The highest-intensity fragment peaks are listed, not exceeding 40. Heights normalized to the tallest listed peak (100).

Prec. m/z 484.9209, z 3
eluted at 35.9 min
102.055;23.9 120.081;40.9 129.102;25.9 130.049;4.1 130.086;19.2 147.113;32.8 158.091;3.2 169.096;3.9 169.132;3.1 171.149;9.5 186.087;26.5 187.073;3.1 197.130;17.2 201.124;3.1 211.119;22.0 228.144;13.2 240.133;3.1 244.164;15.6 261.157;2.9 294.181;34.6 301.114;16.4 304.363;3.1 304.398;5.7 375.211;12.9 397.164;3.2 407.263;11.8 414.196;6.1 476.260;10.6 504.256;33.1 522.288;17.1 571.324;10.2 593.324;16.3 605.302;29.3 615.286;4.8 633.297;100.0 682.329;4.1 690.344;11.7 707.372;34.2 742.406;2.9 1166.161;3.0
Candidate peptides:
#1 ARFEEINADLFK [99%]
Modified residues: none | Chemical formula: C66H101N17O20 | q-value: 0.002 | Measured neutral mass: 1451.741 Da | Residues whose order the peaks leave open: A1-R2
Identified fragments: b5 at 633.297; immonium F at 120.081; y2 at 294.181; y6 at 707.372; b4 at 504.256; y1 at 147.113; a5 at 605.302; NA internal at 186.087; y1-H2O at 129.102; immonium E at 102.055; b2-NH3 at 211.119; y1-NH3 at 130.086; y4 at 522.288; NAD internal at 301.114; y5 at 593.324; b2 at 228.144; b3 at 375.211; y3 at 407.263; y6-NH3 at 690.344; a4 at 476.260; INAD internal at 414.196; b5-H2O at 615.286; NA-CO internal at 158.091; AD internal at 187.073; LF internal at 261.157

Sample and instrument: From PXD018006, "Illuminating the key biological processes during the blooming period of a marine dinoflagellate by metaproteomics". The sample was obtained from Prorocentrum donghaiense. Recorded for this sample: material: cells (field phytoplankton); setting: coastal sea, dinoflagellate bloom area; extract: tryptic peptides, high-pH reversed-phase fraction. Proteins were proteolysed with trypsin. Precursors were fragmented using HCD; instrument: Q Exactive HF.